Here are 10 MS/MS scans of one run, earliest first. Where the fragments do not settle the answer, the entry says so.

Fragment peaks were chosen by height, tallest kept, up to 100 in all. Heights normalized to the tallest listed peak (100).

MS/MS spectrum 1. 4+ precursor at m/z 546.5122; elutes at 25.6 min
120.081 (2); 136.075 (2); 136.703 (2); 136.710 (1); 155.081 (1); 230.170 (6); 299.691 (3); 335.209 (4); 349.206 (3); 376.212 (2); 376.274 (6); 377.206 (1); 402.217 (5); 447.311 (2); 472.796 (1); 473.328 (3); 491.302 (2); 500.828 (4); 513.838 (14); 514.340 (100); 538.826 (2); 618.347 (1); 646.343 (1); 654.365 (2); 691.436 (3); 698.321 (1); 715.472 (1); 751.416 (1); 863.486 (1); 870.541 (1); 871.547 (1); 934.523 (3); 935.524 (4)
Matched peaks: {"y6": 698.321, "imm F": 120.081, "imm Y": 136.075}
Peptide matches: {"EGHVAVSPGLGFGNYGDDHVR": "about even"}

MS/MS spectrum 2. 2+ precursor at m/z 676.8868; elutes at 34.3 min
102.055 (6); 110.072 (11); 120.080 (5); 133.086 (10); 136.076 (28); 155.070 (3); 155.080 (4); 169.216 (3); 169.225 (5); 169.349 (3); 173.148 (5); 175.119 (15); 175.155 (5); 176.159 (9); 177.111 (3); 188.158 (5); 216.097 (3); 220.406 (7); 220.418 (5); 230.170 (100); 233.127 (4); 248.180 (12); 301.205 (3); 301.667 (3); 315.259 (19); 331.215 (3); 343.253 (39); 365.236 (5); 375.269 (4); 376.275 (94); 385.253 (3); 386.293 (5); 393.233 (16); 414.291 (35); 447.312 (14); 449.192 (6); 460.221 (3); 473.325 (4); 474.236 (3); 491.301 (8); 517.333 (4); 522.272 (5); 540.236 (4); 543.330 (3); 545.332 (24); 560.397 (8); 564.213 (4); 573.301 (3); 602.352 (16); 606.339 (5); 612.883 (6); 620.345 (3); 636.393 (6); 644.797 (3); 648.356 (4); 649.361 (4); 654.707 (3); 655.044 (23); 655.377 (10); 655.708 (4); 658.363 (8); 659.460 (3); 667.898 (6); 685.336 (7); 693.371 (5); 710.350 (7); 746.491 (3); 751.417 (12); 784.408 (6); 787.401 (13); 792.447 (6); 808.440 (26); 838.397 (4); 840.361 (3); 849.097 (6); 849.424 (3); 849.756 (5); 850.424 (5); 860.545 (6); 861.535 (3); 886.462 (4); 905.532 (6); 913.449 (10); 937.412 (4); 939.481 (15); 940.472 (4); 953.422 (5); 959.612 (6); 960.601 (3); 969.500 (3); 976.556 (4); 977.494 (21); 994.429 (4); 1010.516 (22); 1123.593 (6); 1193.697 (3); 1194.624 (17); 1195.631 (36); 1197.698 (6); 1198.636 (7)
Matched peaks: {"y1": 376.275, "y2": 491.301, "y4": 751.417, "y5": 808.440, "y6": 939.481, "y7": 1010.516, "b1": 343.253, "b2": 414.291, "b3": 545.332, "b4": 602.352, "b7": 977.494, "a1": 315.259, "a2": 386.293, "a3": 517.333, "imm Y": 136.076, "intact tag": 230.170}
Peptide matches: {"(tmt)-LAMGPYDK(tmt)": "almost certain"}

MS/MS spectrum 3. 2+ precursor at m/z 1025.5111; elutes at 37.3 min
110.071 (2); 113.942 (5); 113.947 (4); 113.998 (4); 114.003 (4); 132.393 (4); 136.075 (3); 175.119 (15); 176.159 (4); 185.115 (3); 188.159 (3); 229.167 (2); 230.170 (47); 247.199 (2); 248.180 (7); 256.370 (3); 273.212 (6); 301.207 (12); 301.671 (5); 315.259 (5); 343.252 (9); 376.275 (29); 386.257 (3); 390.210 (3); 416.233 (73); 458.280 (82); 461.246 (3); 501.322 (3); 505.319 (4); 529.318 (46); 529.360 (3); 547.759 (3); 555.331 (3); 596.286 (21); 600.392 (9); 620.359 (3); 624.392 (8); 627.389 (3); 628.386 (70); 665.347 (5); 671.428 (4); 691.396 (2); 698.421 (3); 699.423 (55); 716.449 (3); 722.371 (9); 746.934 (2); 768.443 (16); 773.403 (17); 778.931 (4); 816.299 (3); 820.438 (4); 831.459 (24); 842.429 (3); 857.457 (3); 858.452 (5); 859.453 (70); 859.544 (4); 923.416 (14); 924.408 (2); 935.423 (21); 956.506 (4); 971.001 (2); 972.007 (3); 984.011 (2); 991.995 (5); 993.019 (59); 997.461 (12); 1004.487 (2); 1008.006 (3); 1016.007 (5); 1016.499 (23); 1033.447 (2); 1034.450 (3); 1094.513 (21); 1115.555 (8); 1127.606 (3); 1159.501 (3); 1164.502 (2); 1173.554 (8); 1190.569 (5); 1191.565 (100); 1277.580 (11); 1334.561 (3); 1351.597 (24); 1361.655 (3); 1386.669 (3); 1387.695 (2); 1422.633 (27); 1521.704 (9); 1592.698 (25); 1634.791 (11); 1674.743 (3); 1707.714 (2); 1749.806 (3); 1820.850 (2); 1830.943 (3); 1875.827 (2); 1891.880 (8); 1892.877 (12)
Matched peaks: {"y1": 376.275, "y2": 505.319, "y3": 665.347, "y4": 722.371, "y6": 997.461, "y7": 1094.513, "y7(2+)": 547.759, "y8": 1191.565, "y8(2+)": 596.286, "y9": 1351.597, "y10": 1422.633, "y11": 1521.704, "y12": 1634.791, "y13": 1749.806, "b1": 301.207, "b2": 416.233, "b3": 529.318, "b4": 628.386, "b5": 699.423, "b6": 859.453, "b7": 956.506, "b13": 1674.743, "y5-NH3": 923.416, "y8-H2O": 1173.554, "y9-NH3": 1334.561, "a1": 273.212, "a3": 501.322, "a4": 600.392, "a5": 671.428, "a6": 831.459, "p-H2O(2+)": 1016.499, "intact tag": 230.170}
Peptide matches: {"(tmt)-ADLVAC(cam)PPGW(diox)GC(cam)EK(tmt)": "highly likely"}

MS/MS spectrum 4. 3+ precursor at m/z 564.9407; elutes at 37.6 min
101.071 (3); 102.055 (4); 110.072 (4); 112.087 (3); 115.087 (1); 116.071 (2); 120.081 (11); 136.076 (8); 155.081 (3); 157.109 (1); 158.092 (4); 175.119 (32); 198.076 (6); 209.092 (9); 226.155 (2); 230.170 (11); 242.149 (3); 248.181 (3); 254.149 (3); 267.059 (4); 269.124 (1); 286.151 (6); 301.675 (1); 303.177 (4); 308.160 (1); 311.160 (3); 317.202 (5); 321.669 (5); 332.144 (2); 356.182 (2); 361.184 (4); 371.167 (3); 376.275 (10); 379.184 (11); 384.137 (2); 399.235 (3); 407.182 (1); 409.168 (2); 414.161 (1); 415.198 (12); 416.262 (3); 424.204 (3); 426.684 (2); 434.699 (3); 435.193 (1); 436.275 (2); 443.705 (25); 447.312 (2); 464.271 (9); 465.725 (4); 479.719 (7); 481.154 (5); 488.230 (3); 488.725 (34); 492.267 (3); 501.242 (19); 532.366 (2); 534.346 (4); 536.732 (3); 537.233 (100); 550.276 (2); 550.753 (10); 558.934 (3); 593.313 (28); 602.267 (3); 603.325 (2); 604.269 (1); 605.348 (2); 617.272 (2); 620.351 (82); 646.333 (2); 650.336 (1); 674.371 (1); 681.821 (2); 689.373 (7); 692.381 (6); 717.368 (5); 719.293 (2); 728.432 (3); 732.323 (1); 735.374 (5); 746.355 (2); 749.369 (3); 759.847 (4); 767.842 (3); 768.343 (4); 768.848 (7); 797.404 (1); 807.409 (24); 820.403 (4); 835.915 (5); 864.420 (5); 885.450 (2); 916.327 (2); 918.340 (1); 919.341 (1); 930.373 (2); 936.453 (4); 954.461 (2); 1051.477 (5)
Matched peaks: {"y1": 175.119, "y2": 303.177, "y3": 416.262, "y5": 620.351, "y6(2+)": 379.184, "y7(2+)": 443.705, "y9(2+)": 550.753, "b1": 317.202, "b2": 464.271, "b3": 593.313, "b4": 692.381, "b5": 807.409, "b6": 936.453, "y1-H2O": 157.109, "y1-NH3": 158.092, "y2-NH3": 286.151, "y3-NH3": 399.235, "y5-NH3": 603.325, "y7-H2O(2+)": 434.699, "y7-NH3(2+)": 435.193, "b4-H2O": 674.371, "a2": 436.275, "p-H2O(3+)": 558.934, "int. LQ": 242.149, "int. ED(na)": 267.059, "int. VDED(na)": 481.154, "imm Q": 101.071, "imm E": 102.055, "imm R-NH3": 112.087, "imm F": 120.081, "intact tag": 230.170}
Peptide matches: {"(tmt)-SFEVDEDGFLQR + a sodium ion in place of a proton (+21.982 Da) (site open)": "highly likely"}

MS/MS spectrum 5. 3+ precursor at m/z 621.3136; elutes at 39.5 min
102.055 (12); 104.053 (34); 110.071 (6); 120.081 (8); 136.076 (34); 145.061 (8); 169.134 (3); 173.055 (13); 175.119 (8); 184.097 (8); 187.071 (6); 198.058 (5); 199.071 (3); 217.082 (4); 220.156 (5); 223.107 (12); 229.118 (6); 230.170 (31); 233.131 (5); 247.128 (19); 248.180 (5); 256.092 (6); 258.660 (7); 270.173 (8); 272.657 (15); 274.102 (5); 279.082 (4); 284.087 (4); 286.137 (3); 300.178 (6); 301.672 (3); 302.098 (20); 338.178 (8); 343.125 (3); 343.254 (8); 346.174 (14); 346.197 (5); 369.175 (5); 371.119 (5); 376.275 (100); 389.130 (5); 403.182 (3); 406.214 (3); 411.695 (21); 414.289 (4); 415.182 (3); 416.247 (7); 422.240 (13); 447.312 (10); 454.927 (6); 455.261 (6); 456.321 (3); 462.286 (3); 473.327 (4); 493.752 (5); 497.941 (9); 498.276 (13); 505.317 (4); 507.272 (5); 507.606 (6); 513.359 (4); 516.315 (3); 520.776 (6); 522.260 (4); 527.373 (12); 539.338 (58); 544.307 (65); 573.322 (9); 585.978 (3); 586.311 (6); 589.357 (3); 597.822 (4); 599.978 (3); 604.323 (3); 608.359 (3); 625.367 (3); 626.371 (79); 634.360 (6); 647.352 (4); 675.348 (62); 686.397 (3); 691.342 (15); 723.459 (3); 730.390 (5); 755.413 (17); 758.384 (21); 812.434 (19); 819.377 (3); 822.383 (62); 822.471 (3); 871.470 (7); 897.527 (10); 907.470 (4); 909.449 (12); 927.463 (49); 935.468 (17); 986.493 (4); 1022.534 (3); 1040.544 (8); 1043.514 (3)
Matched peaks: {"y1": 376.275, "y2": 539.338, "y2(2+)": 270.173, "y3": 626.371, "y4": 755.413, "y5": 812.434, "y6": 927.463, "y7": 1040.544, "y7(2+)": 520.776, "b1": 416.247, "b2": 544.307, "b3": 675.348, "b4": 822.383, "b5": 935.468, "y3-H2O": 608.359, "y6-H2O": 909.449, "y7-H2O": 1022.534, "b4-CH4SO": 758.384, "b5-CH4SO": 871.470, "b6-CH4SO": 986.493, "b7-CH4SO": 1043.514, "a2": 516.315, "a3": 647.352, "a5": 907.470, "p-CH4SO(3+)": 599.978, "int. N(deam)G-CO": 145.061, "int. N(deam)G": 173.055, "int. GE": 187.071, "int. ES-H2O": 199.071, "int. ES": 217.082, "int. IN(deam)": 229.118, "int. GES-H2O": 256.092, "int. GES": 274.102, "int. MM(ox)": 279.082, "int. N(deam)GE-H2O": 284.087, "int. IN(deam)G": 286.137, "int. N(deam)GE": 302.098, "int. N(deam)GES": 389.130, "int. IN(deam)GE": 415.182, "imm E": 102.055, "imm M": 104.053, "imm Y": 136.076, "intact tag": 230.170}
Peptide matches: {"(tmt)-WQMM(ox)IN(deam)GESYK(tmt)": "about even", "(tmt)-WQM(ox)MIN(deam)GESYK(tmt)": "about even"}

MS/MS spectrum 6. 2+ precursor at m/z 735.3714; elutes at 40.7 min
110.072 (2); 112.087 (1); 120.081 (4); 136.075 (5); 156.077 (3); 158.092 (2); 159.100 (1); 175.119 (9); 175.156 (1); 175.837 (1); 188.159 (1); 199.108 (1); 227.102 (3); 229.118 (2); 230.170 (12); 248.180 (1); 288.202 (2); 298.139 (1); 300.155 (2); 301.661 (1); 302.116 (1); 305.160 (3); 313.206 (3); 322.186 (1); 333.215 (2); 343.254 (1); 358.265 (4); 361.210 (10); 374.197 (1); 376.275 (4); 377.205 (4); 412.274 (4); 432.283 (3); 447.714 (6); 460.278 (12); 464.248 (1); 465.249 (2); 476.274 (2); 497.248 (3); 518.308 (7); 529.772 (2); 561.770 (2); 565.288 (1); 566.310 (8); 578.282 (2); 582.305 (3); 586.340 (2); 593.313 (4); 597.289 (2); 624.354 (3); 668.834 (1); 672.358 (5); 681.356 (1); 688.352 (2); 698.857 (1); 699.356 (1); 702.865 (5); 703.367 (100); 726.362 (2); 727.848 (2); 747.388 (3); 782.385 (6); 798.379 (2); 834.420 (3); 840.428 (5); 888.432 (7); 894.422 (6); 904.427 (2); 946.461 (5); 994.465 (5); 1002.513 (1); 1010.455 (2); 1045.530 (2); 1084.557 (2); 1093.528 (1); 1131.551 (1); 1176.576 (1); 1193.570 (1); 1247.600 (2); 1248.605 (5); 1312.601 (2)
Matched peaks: {"y1": 175.119, "y2": 322.186, "y4": 566.310, "y6": 782.385, "y8": 994.465, "y9": 1093.528, "b1": 377.205, "b2": 476.274, "b4": 688.352, "b6": 904.427, "y1-NH3": 158.092, "y2-NH3": 305.160, "b2-CH4SO": 412.274, "b4-CH4SO": 624.354, "b6-CH4SO": 840.428, "b8-CH4SO": 1084.557, "p-CH4SO(2+)": 703.367, "p-H2O(2+)": 726.362, "imm R-NH3": 112.087, "imm F": 120.081, "intact tag": 230.170}
Peptide matches: {"(tmt)-M(ox)VPDTDLMFR": "highly likely"}

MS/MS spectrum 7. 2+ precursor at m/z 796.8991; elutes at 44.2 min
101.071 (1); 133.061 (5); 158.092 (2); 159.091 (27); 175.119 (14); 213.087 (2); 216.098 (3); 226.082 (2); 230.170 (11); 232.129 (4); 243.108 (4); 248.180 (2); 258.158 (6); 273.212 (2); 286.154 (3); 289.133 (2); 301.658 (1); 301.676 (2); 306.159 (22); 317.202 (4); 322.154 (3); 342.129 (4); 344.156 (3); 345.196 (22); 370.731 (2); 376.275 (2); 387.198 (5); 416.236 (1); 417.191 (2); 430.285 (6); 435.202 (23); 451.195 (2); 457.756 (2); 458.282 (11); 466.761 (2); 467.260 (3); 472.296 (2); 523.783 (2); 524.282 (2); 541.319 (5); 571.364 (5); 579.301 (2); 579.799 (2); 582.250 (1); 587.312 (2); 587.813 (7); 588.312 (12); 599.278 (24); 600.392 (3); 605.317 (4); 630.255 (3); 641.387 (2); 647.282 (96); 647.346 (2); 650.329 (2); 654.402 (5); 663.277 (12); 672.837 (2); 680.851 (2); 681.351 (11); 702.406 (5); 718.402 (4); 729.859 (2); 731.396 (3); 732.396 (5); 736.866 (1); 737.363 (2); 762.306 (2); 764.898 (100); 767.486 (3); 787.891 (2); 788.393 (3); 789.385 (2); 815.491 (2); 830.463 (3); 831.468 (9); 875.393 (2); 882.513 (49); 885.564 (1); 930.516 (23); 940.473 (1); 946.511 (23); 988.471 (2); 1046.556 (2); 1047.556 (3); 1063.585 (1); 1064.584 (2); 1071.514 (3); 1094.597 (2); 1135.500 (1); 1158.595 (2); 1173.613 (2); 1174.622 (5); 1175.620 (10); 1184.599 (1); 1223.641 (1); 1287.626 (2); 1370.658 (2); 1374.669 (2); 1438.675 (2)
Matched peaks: {"y1": 175.119, "y2": 306.159, "y3": 435.202, "y5": 647.282, "y6": 762.306, "y7": 875.393, "y8": 988.471, "y9": 1135.500, "b1": 345.196, "b2": 458.282, "b3": 605.317, "b4": 718.402, "b6": 946.511, "b8": 1158.595, "b9": 1287.626, "y1-NH3": 158.092, "y2-NH3": 289.133, "y3-H2O": 417.191, "y5-NH3": 630.255, "y9-CH4SO": 1071.514, "y10-CH4SO": 1184.599, "b3-CH4SO": 541.319, "b3-H2O": 587.312, "b4-CH4SO": 654.402, "b5-CH4SO": 767.486, "b6-CH4SO": 882.513, "b8-CH4SO": 1094.597, "b9-CH4SO": 1223.641, "a1": 317.202, "a2": 430.285, "p-CH4SO(2+)": 764.898, "p-H2O(2+)": 787.891, "p-NH3(2+)": 788.393, "int. PDE": 342.129, "intact tag": 230.170}
Peptide matches: {"(tmt)-DLM(ox)ILDPDEMR": "almost certain"}

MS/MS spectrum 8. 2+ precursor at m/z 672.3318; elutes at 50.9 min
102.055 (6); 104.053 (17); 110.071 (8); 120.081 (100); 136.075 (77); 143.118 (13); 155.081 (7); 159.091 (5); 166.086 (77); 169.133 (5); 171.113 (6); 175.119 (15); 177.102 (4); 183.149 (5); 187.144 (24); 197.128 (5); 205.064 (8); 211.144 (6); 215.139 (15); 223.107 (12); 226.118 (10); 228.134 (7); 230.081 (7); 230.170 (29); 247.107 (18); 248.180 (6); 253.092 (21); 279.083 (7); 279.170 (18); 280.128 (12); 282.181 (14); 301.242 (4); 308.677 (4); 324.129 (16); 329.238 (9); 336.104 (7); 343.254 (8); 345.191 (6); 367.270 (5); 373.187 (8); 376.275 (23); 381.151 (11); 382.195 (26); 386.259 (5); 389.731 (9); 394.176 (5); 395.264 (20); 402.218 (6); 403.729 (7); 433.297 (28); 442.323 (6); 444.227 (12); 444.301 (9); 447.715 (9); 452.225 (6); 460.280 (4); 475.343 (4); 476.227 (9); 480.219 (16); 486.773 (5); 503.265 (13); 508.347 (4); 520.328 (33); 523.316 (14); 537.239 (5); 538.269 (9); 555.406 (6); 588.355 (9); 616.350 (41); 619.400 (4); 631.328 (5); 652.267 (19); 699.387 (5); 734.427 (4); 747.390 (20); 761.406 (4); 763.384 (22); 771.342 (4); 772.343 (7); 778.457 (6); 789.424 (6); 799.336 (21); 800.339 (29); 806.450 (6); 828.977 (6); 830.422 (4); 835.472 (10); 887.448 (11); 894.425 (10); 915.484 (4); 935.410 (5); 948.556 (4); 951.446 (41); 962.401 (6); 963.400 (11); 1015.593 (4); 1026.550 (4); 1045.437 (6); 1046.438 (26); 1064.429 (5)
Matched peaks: {"y1": 166.086, "y2": 223.107, "y3": 280.128, "b2": 402.218, "b3": 503.265, "b4": 616.350, "b5": 763.384, "b6": 894.425, "b7": 951.446, "b5-CH4SO": 699.387, "b6-CH4SO": 830.422, "b7-CH4SO": 887.448, "a4": 588.355, "int. GIG": 228.134, "int. M(ox)MG": 336.104, "imm M": 104.053, "imm F": 120.081, "intact tag": 230.170}
Peptide matches: {"(tmt)-GDTIM(ox)MGIGGF": "highly likely", "(tmt)-GDTIMM(ox)GIGGF": "less likely"}

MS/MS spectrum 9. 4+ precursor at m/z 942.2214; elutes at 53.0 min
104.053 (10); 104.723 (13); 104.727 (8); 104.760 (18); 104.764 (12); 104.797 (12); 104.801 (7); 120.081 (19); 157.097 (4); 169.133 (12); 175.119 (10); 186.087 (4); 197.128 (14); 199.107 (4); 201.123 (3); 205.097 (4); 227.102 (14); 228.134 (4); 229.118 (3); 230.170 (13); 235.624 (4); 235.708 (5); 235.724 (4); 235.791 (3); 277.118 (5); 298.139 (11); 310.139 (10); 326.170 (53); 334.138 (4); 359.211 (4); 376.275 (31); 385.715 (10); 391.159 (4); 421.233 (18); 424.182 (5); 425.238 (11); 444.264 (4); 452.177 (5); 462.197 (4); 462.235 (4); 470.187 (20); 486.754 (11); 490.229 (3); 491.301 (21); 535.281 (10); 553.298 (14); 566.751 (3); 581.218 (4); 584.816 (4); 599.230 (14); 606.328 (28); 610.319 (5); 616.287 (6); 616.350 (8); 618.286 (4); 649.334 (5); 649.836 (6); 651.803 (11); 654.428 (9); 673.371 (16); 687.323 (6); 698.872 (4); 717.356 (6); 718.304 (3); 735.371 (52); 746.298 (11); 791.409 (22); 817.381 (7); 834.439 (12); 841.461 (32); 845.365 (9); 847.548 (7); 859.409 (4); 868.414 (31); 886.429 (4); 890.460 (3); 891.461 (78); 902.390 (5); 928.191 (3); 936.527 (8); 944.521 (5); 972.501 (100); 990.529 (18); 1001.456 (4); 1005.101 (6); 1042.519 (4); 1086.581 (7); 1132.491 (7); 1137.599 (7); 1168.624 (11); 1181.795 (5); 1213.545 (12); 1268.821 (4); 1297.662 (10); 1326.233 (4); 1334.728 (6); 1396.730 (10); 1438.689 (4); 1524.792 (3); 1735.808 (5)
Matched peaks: {"y1": 376.275, "y2": 491.301, "y3": 606.328, "y4": 735.371, "y5": 834.439, "y6": 891.461, "y7": 990.529, "y8": 1137.599, "y11": 1438.689, "b2": 444.264, "b4": 616.350, "b5": 673.371, "b7": 841.461, "b8": 972.501, "b10": 1168.624, "b11": 1297.662, "b12": 1396.730, "b13": 1524.792, "y4-H2O": 717.356, "int. GV": 157.097, "int. PV-CO": 169.133, "int. QG": 186.087, "int. PV": 197.128, "int. VE-CO": 201.123, "int. GF": 205.097, "int. VQ": 228.134, "int. VE": 229.118, "int. FE": 277.118, "int. PVE": 326.170, "int. GFE": 334.138, "int. GFEG": 391.159, "int. PVEV": 425.238, "int. QGFE": 462.197, "int. PVEVQ": 553.298, "int. PVEVQG": 610.319, "imm M": 104.053, "imm F": 120.081, "intact tag": 230.170}
Peptide matches: {"(tmt)-VDTAGPAMPVEVQGFEGVP(ox)EAGDEFVGVEDDK(tmt) picked at isotope +1": "highly likely"}

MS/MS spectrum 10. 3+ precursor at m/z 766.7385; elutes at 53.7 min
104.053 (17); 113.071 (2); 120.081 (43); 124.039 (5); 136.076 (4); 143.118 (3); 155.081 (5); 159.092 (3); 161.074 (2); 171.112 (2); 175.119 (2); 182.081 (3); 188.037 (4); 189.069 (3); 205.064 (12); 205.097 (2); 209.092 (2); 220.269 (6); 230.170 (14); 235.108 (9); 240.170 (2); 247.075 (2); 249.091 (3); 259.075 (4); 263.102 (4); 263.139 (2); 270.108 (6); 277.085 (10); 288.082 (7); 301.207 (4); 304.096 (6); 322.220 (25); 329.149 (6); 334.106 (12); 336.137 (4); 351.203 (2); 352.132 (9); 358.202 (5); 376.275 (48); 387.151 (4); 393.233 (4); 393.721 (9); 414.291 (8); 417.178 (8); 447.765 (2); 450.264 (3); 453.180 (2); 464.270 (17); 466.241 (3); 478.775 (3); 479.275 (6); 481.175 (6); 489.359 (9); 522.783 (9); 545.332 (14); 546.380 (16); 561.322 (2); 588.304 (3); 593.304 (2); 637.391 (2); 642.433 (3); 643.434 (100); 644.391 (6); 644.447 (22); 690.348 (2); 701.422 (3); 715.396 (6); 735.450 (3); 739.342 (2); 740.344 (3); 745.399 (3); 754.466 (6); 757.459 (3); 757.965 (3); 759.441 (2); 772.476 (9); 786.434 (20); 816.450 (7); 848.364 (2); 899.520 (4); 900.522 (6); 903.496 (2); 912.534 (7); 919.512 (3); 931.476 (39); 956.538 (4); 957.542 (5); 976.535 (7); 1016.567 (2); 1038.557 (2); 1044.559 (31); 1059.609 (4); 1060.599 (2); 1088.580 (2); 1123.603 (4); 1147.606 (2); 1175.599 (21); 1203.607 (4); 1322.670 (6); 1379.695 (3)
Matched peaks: {"y1": 376.275, "y2": 489.359, "y3": 546.380, "y4": 643.434, "y4(2+)": 322.220, "y5": 772.476, "y6": 919.512, "y7": 976.535, "y8": 1123.603, "b1": 301.207, "b2": 414.291, "b3": 545.332, "b5": 701.422, "b6": 816.450, "b7": 931.476, "b8": 1044.559, "b9": 1175.599, "b10": 1322.670, "b11": 1379.695, "y5-H2O": 754.466, "y7-CH4SO": 912.534, "y8-CH4SO": 1059.609, "a8": 1016.567, "a9": 1147.606, "p-CH4SO(3+)": 745.399, "int. GI-CO": 143.118, "int. PG": 155.081, "int. GI": 171.112, "int. GM(ox)": 205.064, "int. FG": 205.097, "int. M(ox)E-CO": 249.091, "int. M(ox)E-H2O": 259.075, "int. M(ox)E": 277.085, "int. GDD": 288.082, "int. GM(ox)E": 334.106, "int. MFG": 336.137, "int. FGM(ox)": 352.132, "int. VGDD": 387.151, "int. FGM(ox)E": 481.175, "imm M": 104.053, "imm F": 120.081, "intact tag": 230.170}
Peptide matches: {"(tmt)-AIMVGDDLMFGM(ox)EPGIK(tmt)": "almost certain"}

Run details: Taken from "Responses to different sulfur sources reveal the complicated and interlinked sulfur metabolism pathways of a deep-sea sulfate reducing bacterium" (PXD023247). The sample is from Oceanidesulfovibrio marinus. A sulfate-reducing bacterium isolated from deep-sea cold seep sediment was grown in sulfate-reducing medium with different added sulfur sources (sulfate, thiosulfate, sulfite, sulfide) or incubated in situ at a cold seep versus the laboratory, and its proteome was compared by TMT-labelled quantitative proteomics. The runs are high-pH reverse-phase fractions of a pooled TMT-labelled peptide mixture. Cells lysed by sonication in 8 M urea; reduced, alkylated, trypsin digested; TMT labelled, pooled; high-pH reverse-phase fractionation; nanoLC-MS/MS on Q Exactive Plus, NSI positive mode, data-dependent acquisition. The sample: run type: fraction series; strain: CS1; material: cells. Digestion of the proteins employed trypsin. For these measurements the instrument was Q Exactive Plus and fragmentation was done by HCD.